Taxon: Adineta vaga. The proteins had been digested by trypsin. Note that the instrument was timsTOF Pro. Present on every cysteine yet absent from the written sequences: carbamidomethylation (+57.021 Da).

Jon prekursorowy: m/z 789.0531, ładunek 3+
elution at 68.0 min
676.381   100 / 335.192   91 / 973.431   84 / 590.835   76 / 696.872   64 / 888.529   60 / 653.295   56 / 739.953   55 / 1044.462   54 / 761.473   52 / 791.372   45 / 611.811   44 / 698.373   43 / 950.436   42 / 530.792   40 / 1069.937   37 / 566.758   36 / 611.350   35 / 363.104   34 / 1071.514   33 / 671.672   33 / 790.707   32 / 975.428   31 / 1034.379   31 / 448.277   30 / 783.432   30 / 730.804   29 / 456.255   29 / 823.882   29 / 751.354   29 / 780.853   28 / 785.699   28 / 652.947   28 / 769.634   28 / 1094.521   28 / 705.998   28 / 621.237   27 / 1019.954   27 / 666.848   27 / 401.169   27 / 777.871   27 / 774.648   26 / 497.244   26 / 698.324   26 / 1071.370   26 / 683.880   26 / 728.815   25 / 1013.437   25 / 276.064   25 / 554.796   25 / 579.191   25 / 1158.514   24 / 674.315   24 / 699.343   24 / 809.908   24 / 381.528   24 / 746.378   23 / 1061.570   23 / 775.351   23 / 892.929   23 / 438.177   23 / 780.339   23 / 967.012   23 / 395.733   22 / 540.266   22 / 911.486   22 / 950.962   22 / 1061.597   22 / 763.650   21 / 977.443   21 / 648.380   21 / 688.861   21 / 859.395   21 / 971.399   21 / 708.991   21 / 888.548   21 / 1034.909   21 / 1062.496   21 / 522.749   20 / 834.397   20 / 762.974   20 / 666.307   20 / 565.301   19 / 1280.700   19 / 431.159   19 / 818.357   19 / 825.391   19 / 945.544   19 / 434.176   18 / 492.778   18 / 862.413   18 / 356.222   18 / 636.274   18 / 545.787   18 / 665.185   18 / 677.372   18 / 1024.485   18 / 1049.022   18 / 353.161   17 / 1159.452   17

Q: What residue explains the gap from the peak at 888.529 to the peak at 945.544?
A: Measured gap 57.015 versus residue mass 57.021: a match to glycine (G).

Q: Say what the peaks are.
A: 335.192 (y3); 448.277 (y4); 611.350 (y5); 698.373 (y6); 973.431 (y8); 1044.462 (y9); 1158.514 (y10); 653.295 (y11^2+); 671.672 (y18^3+); 353.161 (b3); 676.381 (b6); 888.529 (b8); 945.544 (b9); 530.792 (b10^2+); 696.872 (b13^2+); 834.397 (b15^2+); 730.804 (y13-NH3^2+); 780.339 (y14-NH3^2+); 892.929 (y16-H2O^2+); 825.391 (b15-H2O^2+); 950.436 (b17-H2O^2+); 648.380 (a6)

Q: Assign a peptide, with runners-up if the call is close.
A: TNHPILIVGDFNADCSYISTK
ID confidence: 0.99